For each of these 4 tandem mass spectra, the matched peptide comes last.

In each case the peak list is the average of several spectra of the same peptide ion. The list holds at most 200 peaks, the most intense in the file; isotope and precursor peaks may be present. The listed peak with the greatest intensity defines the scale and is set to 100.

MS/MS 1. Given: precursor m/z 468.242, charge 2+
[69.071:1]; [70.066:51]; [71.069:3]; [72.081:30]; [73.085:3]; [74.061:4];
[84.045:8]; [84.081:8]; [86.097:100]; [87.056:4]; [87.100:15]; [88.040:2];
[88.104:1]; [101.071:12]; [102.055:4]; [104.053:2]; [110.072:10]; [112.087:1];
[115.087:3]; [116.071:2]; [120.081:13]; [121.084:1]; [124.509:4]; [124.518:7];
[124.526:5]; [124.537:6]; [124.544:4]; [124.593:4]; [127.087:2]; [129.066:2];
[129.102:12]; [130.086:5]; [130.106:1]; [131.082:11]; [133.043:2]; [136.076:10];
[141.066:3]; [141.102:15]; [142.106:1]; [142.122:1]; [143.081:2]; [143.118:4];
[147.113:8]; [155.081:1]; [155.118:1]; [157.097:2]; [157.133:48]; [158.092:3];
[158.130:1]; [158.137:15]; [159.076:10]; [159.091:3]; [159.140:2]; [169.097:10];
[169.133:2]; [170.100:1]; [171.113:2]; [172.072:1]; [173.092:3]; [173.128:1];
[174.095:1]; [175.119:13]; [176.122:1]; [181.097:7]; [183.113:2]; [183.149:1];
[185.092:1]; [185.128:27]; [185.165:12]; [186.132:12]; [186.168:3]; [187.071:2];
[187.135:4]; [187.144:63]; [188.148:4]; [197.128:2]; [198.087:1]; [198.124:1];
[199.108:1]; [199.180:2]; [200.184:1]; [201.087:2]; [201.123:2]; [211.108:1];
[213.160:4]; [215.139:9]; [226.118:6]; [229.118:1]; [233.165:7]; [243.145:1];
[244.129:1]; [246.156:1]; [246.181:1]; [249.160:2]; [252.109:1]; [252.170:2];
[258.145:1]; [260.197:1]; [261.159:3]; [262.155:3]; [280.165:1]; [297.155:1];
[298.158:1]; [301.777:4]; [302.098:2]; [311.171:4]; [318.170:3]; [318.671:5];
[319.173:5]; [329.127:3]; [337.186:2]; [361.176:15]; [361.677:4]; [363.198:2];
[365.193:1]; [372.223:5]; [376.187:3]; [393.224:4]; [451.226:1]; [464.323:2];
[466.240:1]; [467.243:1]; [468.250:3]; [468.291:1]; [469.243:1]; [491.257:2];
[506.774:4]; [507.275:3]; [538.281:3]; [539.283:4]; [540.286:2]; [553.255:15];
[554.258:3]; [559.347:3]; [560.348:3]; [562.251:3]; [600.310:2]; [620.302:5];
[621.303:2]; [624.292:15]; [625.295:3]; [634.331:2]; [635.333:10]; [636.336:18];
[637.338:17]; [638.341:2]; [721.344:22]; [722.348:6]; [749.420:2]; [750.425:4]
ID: TLPAC(cam)FAR
P(correct): 99%
Explained peaks:
m/z 86.097: imm L/I
m/z 187.144: a2
m/z 70.066: imm P
m/z 721.344: y6
m/z 87.100: imm L/I+i
m/z 361.176: y6(2+)
m/z 141.102: PA-CO internal
m/z 553.255: y4
m/z 624.292: y5
m/z 120.081: imm F
m/z 175.119: y1
m/z 169.097: PA internal
m/z 215.139: b2
m/z 722.348: y6+i
m/z 74.061: a1
m/z 361.677: y6(2+)+i
m/z 393.224: y3
m/z 188.148: a2+i
m/z 329.127: PAC(cam) internal
m/z 71.069: imm P+i
m/z 625.295: y5+i
m/z 554.258: y4+i
m/z 158.092: y1-NH3
m/z 197.128: b2-H2O
m/z 133.043: imm C(cam)
m/z 176.122: y1+i
m/z 246.156: y2
m/z 121.084: imm F+i
m/z 170.100: PA internal+i
m/z 142.106: PA-CO internal+i
m/z 88.104: imm L/I+2i
m/z 112.087: imm R-NH3

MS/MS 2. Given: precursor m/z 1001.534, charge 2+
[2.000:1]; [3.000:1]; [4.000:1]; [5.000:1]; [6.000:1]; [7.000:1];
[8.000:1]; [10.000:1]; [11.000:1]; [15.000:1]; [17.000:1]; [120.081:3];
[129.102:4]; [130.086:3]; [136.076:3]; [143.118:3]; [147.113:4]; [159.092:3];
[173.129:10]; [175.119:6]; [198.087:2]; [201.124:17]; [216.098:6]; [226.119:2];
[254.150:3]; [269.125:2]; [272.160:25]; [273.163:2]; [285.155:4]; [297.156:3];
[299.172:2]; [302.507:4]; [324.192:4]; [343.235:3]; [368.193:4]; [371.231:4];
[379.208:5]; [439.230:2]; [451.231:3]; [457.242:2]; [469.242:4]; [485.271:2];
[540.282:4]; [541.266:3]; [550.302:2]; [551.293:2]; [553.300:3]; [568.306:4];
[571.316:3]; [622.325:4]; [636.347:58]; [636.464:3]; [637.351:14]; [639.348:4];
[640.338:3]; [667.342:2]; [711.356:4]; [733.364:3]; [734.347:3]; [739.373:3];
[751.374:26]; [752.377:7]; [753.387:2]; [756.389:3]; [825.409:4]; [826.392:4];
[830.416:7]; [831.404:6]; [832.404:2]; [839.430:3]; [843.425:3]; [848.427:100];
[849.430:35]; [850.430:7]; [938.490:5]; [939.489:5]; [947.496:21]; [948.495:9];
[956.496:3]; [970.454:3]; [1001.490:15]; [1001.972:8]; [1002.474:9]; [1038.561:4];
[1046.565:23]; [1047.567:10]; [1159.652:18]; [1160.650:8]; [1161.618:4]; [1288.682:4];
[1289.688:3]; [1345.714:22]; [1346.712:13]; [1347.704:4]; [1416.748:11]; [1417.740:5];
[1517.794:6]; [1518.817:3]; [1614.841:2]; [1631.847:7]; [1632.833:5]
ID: TVAVNTAGELVVPN(deam)GSIGFR
P(correct): 99%
Explained peaks:
m/z 848.427: y8
m/z 636.347: y6
m/z 849.430: y8+i
m/z 751.374: y7
m/z 272.160: b3
m/z 1046.565: y10
m/z 1345.714: y13
m/z 947.496: y9
m/z 1159.652: y11
m/z 201.124: b2
m/z 637.351: y6+i
m/z 1346.712: y13+i
m/z 1416.748: y14
m/z 173.129: a2
m/z 1047.567: y10+i
m/z 948.495: y9+i
m/z 1160.650: y11+i
m/z 850.430: y8+2i
m/z 830.416: y8-H2O
m/z 752.377: y7+i
m/z 1631.847: y16
m/z 831.404: y8-NH3
m/z 216.098: NT internal
m/z 1517.794: y15
m/z 175.119: y1
m/z 1417.740: y14+i
m/z 1632.833: y16+i
m/z 939.489: b10-NH3
m/z 938.490: b10-H2O
m/z 379.208: y3
m/z 371.231: b4
m/z 639.348: b7-H2O
m/z 568.306: b6-H2O
m/z 1288.682: y12
m/z 285.155: AVN internal
m/z 826.392: b9-NH3
m/z 825.409: b9-H2O
m/z 1347.704: y13+2i
m/z 1038.561: b11-NH3
m/z 1518.817: y15+i
m/z 956.496: b10
m/z 734.347: y7-NH3
m/z 254.150: b3-H2O
m/z 733.364: y7-H2O
m/z 843.425: b9
m/z 120.081: imm F
m/z 571.316: y11-H2O(2+)
m/z 343.235: a4
m/z 640.338: b7-NH3
m/z 1289.688: y12+i
m/z 832.404: y8-NH3+i
m/z 753.387: y7+2i
m/z 198.087: NT-H2O internal
m/z 485.271: b5
m/z 273.163: b3+i

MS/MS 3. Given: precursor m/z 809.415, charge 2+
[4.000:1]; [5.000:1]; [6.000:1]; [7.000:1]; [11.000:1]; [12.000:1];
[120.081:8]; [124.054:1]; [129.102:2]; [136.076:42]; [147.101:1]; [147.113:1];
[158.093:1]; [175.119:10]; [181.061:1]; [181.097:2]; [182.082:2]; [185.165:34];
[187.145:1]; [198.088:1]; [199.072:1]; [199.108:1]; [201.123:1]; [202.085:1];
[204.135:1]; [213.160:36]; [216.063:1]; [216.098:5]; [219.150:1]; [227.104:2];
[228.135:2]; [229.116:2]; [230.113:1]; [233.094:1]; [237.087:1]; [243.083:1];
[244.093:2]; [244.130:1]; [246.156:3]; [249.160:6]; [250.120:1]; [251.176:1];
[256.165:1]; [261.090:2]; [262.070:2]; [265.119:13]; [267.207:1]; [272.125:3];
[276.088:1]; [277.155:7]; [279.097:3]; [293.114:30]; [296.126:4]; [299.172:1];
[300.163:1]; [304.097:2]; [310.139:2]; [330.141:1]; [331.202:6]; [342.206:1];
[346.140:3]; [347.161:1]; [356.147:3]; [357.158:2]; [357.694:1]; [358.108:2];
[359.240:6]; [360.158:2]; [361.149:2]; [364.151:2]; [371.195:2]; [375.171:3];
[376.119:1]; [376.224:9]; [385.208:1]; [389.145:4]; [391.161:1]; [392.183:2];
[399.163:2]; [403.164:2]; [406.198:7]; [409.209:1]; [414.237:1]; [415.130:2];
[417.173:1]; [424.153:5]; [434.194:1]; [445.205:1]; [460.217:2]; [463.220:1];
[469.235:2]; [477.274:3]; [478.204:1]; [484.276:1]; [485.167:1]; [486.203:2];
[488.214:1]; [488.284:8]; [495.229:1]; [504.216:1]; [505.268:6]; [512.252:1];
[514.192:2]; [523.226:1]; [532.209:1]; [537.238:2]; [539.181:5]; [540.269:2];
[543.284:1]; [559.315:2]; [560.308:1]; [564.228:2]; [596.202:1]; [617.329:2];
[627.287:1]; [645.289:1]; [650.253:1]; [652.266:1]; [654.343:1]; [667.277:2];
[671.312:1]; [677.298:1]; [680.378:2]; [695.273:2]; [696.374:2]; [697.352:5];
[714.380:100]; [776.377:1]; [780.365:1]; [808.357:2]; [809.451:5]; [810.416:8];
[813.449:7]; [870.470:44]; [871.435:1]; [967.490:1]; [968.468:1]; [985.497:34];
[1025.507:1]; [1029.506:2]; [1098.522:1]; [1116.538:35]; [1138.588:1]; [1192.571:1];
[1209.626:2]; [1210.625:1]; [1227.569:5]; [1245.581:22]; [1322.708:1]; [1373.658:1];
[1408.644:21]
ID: TNNSIASSHILALNY
P(correct): 90%
Explained peaks:
m/z 136.076: imm Y
m/z 216.098: b2
m/z 296.126: y2
m/z 279.097: y2-NH3
m/z 392.183: y3-NH3
m/z 399.163: b4-H2O
m/z 1209.626: b12
m/z 182.082: y1
m/z 199.072: b2-NH3
m/z 330.141: b3
m/z 1025.507: b10
m/z 417.173: b4
m/z 1210.625: b12+i
m/z 463.220: y4-NH3
m/z 512.252: b5-H2O
m/z 409.209: y3
m/z 198.088: b2-H2O
m/z 1138.588: b11
m/z 1322.708: b13

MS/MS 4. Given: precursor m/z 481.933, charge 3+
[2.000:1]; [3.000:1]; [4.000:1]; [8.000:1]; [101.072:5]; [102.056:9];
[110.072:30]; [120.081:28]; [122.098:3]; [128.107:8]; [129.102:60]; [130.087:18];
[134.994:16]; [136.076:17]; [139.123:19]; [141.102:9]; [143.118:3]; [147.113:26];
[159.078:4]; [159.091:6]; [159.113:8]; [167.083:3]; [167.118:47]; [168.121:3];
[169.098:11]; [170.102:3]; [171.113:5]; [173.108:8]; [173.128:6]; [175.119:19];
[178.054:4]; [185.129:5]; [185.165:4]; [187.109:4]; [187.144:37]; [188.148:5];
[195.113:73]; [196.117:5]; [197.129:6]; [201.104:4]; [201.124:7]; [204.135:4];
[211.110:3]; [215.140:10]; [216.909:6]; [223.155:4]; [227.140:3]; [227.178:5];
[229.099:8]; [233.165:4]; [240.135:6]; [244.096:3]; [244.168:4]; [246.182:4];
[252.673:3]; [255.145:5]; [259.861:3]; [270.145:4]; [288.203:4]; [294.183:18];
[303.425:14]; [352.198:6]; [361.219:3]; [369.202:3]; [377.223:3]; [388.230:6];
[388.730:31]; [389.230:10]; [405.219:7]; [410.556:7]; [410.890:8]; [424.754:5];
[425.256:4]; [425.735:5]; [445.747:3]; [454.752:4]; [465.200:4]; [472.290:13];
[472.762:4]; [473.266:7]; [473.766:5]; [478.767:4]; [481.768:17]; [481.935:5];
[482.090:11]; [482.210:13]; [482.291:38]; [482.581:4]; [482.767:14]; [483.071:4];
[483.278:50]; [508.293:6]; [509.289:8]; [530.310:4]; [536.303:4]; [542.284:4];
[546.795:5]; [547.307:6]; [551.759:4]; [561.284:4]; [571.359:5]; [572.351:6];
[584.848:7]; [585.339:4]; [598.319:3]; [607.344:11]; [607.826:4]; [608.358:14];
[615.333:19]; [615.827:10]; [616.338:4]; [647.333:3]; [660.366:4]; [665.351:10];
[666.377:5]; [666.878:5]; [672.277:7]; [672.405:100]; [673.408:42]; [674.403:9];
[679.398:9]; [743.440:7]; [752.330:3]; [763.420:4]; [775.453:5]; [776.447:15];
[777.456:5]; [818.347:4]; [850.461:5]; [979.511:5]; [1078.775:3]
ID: TLHLEGKELEFK
P(correct): 99%
Explained peaks:
m/z 129.102: y1-H2O
m/z 187.144: a2
m/z 110.072: imm H
m/z 120.081: imm F
m/z 147.113: y1
m/z 615.333: y10(2+)
m/z 130.087: y1-NH3
m/z 294.183: y2
m/z 215.140: b2
m/z 615.827: y10(2+)+i
m/z 665.351: y5
m/z 102.056: imm E
m/z 410.890: y10(3+)+i
m/z 410.556: y10(3+)
m/z 405.219: y3-H2O
m/z 388.230: y6-H2O(2+)
m/z 197.129: b2-H2O
m/z 352.198: b3
m/z 481.935: precursor(3+)
m/z 188.148: a2+i
m/z 546.795: y9(2+)
m/z 775.453: y6-H2O
m/z 979.511: y8
m/z 850.461: y7
m/z 425.735: y7(2+)
m/z 454.752: b8(2+)
m/z 536.303: y4
m/z 616.338: y10(2+)+2i
m/z 647.333: y5-H2O
m/z 445.747: b8-H2O(2+)

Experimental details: Organism: Escherichia coli. The fragmentation method was HCD.